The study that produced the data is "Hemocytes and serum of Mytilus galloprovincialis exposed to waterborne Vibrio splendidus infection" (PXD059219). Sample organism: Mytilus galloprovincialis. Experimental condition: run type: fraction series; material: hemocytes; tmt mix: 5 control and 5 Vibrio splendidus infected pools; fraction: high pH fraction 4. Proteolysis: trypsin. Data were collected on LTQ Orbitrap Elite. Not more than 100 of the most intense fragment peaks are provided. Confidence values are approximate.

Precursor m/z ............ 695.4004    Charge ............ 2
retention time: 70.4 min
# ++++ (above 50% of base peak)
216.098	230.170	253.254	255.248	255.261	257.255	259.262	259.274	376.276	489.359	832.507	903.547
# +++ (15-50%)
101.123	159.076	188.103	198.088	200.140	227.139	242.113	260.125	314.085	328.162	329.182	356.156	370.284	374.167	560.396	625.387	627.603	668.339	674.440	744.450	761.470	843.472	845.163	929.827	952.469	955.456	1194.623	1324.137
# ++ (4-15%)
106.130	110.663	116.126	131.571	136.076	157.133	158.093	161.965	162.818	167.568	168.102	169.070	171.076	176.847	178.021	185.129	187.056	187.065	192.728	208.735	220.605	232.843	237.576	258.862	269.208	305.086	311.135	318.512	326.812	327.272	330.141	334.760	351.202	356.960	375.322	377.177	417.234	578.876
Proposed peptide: SATNIAASNALK[TMT6plex]
Confidence: 0.99
Mods: a TMT 6/10/11-plex tag on K12
Theoretical neutral mass: 1388.7826 Da
Precursor mass error: +2.6 ppm
Cleavages seen: 10 of 11
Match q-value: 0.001
From protein: Talin (MGAL_10B081162, A0A8B6F0P5)
Residues: 913-924
Order taken from the database: S1-A2
Ion assignments:
ion	m/z
b2	159.08
whole tag	230.17
b3-18	242.11
b3	260.13
internal TNI	329.18
b4-18	356.16
b4	374.17
y1	376.28
y2	489.36
y3	560.40
y4	674.44
y5-17	744.45
y5	761.47
y6	832.51
y7	903.55